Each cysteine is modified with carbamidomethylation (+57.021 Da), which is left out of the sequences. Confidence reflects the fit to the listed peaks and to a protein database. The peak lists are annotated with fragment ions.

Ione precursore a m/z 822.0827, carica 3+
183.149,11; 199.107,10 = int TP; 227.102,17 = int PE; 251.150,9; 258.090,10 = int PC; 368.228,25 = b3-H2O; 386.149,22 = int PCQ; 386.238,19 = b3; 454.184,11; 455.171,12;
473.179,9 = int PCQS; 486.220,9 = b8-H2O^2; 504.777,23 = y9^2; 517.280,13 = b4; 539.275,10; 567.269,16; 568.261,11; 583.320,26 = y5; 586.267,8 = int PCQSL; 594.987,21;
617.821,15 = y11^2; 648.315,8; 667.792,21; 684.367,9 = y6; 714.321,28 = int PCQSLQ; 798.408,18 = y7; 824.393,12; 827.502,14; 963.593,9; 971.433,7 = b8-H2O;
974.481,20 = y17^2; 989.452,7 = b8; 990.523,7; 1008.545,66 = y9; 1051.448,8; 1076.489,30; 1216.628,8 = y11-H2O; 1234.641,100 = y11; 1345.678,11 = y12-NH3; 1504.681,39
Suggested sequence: [Carbamyl]-ITKMPCQSLQPEPINTPTHTK
Certainty: strong, 90%
Competing matches: none found
Elemental formula: C105H174N30O34S2; Theoretical neutral mass: 2463.2250 Da; Matched intensity: 66%; Backbone bonds with an ion: 8 of 20; Species: Homo sapiens; Observed mass: 2463.226 Da

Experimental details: Taxon: Homo sapiens. Recorded for this sample: strain: LoVo. The enzyme used for digestion was trypsin. Fragmentation used: HCD.